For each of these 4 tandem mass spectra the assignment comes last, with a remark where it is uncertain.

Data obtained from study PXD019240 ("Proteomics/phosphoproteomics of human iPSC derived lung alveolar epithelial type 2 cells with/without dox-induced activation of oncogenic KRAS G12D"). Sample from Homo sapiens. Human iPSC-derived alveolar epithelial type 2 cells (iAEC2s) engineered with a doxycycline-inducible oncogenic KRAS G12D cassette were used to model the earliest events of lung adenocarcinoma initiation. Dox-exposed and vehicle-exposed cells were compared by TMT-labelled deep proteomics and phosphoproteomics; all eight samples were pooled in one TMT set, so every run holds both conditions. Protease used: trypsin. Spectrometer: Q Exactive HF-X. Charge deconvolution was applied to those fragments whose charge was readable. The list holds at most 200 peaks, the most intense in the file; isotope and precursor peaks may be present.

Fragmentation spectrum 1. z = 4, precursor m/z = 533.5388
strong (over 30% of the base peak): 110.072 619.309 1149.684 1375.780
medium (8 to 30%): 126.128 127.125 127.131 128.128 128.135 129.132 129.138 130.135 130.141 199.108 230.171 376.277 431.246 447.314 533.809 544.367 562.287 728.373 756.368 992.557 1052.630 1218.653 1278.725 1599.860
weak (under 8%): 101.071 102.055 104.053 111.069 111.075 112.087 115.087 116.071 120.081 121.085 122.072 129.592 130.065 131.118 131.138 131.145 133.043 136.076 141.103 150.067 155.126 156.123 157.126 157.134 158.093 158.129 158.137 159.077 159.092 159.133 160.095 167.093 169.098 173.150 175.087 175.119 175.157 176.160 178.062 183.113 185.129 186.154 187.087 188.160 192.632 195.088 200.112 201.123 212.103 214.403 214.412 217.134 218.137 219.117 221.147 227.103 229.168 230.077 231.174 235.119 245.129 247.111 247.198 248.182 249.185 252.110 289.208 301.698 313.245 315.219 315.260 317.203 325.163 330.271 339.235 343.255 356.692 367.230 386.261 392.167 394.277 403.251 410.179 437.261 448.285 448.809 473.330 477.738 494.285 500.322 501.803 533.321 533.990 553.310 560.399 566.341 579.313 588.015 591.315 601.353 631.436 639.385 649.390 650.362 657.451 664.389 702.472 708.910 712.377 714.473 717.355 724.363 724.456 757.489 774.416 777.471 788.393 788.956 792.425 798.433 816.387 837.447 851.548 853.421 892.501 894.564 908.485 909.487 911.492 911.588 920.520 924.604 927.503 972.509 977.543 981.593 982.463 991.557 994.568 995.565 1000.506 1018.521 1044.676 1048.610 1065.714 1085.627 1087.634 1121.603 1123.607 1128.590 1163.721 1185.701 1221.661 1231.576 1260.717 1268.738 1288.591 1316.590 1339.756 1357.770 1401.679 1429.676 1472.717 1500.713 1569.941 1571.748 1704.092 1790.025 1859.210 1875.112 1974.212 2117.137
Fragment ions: none
Suggested sequence: not identified

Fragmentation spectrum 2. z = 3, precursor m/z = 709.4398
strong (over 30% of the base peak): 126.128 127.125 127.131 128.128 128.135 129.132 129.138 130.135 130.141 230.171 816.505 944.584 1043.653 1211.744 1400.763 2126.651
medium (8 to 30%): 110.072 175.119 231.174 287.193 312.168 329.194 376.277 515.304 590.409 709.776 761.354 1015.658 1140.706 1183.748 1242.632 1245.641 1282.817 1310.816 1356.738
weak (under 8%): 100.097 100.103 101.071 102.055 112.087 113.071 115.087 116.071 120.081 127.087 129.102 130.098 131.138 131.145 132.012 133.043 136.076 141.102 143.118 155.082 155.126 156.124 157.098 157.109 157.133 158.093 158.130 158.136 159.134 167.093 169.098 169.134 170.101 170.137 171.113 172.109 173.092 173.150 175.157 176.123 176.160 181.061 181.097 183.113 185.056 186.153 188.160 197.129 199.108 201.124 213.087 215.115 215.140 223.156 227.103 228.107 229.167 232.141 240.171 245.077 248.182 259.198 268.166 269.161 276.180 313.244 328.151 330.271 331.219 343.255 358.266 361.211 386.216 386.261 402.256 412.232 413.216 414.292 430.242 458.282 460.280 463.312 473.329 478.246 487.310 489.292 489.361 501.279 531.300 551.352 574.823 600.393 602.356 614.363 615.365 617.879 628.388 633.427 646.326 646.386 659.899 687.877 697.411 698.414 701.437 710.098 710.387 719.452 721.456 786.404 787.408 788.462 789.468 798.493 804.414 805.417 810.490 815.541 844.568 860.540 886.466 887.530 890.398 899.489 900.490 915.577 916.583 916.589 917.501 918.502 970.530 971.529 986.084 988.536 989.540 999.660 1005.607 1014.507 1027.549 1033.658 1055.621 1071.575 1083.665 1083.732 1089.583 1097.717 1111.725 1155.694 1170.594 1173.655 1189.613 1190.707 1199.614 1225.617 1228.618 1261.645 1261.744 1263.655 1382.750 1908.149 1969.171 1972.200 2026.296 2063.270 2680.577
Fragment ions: y1 +K[TMT6plex] = 376.28, y2 +L = 489.36, y3 +T = 590.41, y4 +E = 719.45, y5 +P = 816.51, y6 +V = 915.58, y8 +PA = 1083.67, b1 +[TMT6plex]-K[Succinyl] = 458.28, b2 +K[TMT6plex] = 815.54, b3 +E = 944.58, b4 +V = 1043.65, b5 +P = 1140.71, b6 +A = 1211.74, b7 +V = 1310.82, y1-H2O = 358.27, y3-NH3++ = 287.19, y4-H2O = 701.44, y5-H2O = 798.49, a3 = 916.59, a4 = 1015.66, a6 = 1183.75, a7 = 1282.82, internal VPA = 268.17, internal PET = 328.15, E immonium = 102.06, whole tag = 230.17, tag reporter = 126.13, tag reporter = 127.13, tag reporter = 127.13, tag reporter = 128.13, tag reporter = 128.14, tag reporter = 129.13, tag reporter = 129.14, tag reporter = 130.14, tag reporter = 130.14, tag reporter = 131.14, tag reporter = 131.15, whole tag M+1 = 231.17
Suggested sequence: [TMT6plex]-K[Succinyl]K[TMT6plex]EVPAVPETLK[TMT6plex]
Certainty: 90%
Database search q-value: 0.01
Residues the ladder does not order: none

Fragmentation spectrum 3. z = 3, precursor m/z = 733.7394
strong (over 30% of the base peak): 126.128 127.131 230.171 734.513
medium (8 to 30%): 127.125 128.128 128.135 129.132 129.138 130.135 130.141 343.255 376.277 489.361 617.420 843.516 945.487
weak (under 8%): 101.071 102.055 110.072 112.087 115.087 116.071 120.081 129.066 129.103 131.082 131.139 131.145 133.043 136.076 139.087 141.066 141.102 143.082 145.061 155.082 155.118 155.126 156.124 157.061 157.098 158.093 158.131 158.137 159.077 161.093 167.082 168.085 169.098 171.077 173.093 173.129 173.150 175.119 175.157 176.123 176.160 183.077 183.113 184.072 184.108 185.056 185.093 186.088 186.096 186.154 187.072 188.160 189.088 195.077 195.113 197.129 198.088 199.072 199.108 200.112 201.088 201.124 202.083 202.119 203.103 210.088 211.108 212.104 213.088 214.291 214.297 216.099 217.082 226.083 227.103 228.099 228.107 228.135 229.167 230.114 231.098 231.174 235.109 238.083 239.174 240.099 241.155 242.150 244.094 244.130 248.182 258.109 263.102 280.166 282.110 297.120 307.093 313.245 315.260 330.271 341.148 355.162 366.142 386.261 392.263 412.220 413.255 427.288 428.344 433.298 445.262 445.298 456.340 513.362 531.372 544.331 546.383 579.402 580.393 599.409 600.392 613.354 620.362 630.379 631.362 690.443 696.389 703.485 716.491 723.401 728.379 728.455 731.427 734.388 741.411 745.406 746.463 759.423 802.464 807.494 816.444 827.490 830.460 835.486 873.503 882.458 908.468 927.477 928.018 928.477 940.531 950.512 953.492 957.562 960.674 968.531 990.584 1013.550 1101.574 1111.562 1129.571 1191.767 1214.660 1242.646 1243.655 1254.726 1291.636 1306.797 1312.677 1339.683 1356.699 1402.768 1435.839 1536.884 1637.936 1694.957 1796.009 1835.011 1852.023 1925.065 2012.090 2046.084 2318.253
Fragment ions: y1 +K[TMT6plex] = 376.28, y2 +L = 489.36, y3 +Q = 617.42, y4 +E = 746.46, y5 +P = 843.52, y6 +N = 957.56, y9 +PSL = 1254.73, b2 +EA = 201.09, b5 +NSK[TMT6plex] = 759.42, b6 +A = 830.46, b7 +D = 945.49, b9 +PS = 1129.57, b10 +L = 1242.65, b11 +N = 1356.70, y3-H2O = 599.41, y3-NH3 = 600.39, y4-H2O = 728.46, y5-H2O++ = 413.26, y6-NH3 = 940.53, b2-H2O = 183.08, b3-H2O = 297.12, b5-H2O = 741.41, b7-H2O = 927.48, b9-H2O = 1111.56, b11-NH3 = 1339.68, a1 = 102.06, a2 = 173.09, a5 = 731.43, a6 = 802.46, a9 = 1101.57, a10 = 1214.66, internal NPE = 341.15, internal PEQ = 355.16, internal PSLN = 412.22, internal K[TMT6plex]AD = 544.33, internal ANSK[TMT6plex] = 630.38, internal SK[TMT6plex]AD = 631.36, Q immonium = 101.07, whole tag = 230.17, tag reporter = 126.13, tag reporter = 127.13, tag reporter = 127.13, tag reporter = 128.13, tag reporter = 128.14, tag reporter = 129.13, tag reporter = 129.14, tag reporter = 130.14, tag reporter = 130.14, tag reporter = 131.14, tag reporter = 131.15, whole tag M+1 = 231.17, b10 M+1 = 1243.66
Suggested sequence: EANSK[TMT6plex]ADPSLNPEQLK[TMT6plex]
Certainty: 99%
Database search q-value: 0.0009
Residues the ladder does not order: E1-A2, N3-K5, P8-S9

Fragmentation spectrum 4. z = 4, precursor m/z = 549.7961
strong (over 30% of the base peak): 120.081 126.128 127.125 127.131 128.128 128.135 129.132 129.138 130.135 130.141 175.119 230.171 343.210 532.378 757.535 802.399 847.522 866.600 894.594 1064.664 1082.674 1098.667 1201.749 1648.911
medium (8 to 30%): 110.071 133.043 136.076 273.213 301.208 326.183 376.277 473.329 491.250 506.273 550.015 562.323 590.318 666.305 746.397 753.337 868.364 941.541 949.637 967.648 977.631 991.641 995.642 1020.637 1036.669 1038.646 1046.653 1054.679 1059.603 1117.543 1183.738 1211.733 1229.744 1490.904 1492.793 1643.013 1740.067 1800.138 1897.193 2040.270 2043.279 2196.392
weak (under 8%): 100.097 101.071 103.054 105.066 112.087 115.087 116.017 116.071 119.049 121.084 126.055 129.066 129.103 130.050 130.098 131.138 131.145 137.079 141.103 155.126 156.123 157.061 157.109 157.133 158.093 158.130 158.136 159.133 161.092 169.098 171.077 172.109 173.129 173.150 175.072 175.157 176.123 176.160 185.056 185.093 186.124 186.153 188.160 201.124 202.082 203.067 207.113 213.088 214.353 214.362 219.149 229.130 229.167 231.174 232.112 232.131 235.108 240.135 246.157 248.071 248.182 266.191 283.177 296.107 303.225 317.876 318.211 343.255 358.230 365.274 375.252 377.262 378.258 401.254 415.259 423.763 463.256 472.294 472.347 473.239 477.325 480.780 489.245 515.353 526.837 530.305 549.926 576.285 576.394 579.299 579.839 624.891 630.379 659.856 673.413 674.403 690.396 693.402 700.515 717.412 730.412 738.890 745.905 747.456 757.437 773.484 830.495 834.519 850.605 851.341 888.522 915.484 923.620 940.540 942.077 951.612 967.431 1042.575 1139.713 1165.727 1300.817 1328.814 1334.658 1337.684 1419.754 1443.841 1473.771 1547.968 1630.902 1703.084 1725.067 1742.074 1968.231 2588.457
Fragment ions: y1 +R = 175.12, y2 +A = 246.16, y3 +P = 343.21, y3++ = 172.11, y4 +Y = 506.27, y5 +C[Carbamidomethyl] = 666.31, y6 +S = 753.34, y7 +N[Deamidated] = 868.36, y8 +V = 967.43, b1 +[TMT6plex]-L = 343.26, b2 +K[TMT6plex] = 700.52, b3 +G = 757.54, b4 +H = 894.59, b5 +T = 995.64, b6 +S = 1082.67, b7 +F = 1229.74, b8 +V = 1328.81, b9 +N[Deamidated] = 1443.84, y1-H2O = 157.11, y1-NH3 = 158.09, y2-NH3 = 229.13, y3-NH3 = 326.18, y4-NH3 = 489.25, y7-NH3 = 851.34, b5-H2O = 977.63, b6-H2O = 1064.66, b7-H2O = 1211.73, a4 = 866.60, a5 = 967.65, a6 = 1054.68, a7 = 1201.75, a8 = 1300.82, H immonium = 110.07, R-NH3 immonium = 112.09, F immonium = 120.08, C(cam) immonium = 133.04, Y immonium = 136.08, whole tag = 230.17, tag reporter = 126.13, tag reporter = 127.13, tag reporter = 127.13, tag reporter = 128.13, tag reporter = 128.14, tag reporter = 129.13, tag reporter = 129.14, tag reporter = 130.14, tag reporter = 130.14, tag reporter = 131.14, tag reporter = 131.15, F immonium M+1 = 121.08, Y immonium M+1 = 137.08, y1 M+1 = 176.12, whole tag M+1 = 231.17
Suggested sequence: [TMT6plex]-LK[TMT6plex]GHTSFVN[Deamidated]SC[Carbamidomethyl]YPAR
Certainty: 99%
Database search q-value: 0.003
Residues the ladder does not order: none